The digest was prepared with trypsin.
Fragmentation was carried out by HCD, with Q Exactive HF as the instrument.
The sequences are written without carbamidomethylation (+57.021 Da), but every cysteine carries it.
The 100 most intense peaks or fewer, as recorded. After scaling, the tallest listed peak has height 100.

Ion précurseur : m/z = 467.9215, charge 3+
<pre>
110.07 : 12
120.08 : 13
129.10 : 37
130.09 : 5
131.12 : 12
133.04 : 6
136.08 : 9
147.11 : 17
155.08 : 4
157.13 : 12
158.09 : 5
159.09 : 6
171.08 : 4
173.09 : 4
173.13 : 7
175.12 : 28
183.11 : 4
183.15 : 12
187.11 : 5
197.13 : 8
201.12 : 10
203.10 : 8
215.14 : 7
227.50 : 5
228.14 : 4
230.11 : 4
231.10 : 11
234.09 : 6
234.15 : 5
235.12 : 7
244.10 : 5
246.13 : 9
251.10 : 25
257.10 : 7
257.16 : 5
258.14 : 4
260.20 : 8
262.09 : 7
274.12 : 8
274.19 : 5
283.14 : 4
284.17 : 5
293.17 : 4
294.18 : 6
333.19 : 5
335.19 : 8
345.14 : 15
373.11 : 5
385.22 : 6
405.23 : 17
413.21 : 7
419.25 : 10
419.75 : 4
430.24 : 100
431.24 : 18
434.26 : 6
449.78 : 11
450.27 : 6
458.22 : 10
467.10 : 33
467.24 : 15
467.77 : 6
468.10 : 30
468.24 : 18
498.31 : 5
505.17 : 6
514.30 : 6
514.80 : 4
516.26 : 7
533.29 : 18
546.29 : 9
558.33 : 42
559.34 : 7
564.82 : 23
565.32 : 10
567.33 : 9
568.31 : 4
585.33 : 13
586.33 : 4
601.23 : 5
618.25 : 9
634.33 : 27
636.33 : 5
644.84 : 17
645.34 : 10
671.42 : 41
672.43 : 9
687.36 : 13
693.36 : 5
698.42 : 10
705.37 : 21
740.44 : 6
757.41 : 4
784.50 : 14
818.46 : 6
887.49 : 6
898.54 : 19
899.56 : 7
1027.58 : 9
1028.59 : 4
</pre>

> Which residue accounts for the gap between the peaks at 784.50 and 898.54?
Gap of 114.04 observed, consistent with residue mass 114.04 for asparagine (N).

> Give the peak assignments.
175.12	y1
333.19	y3
430.24	y4
558.33	y5
671.42	y6
784.50	y7
898.54	y8
449.78	y8²⁺
1027.58	y9
514.30	y9²⁺
564.82	y10²⁺
644.84	y11²⁺
274.12	b2
618.25	b5
158.09	y1-NH3
413.21	y4-NH3
636.33	y11-NH3²⁺
601.23	b5-NH3
246.13	a2
345.14	internal TEN
458.22	internal TENL
505.17	internal CTEN
133.04	C(cam) immonium
431.24	y4 M+1
514.80	y9²⁺ M+1
559.34	y5 M+1
565.32	y10²⁺ M+1
645.34	y11²⁺ M+1
672.43	y6 M+1
1028.59	y9 M+1

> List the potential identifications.
LCTENLLKPGTR (firm, 99%)

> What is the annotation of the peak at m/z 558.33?
The peak at m/z 558.33 comes from y5, that is, the last 5 residues (KPGTR), charge 1+.

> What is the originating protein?
Integrin beta (ITGB4, E1B864), residues 828 to 839.

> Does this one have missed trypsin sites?
The peptide contains none.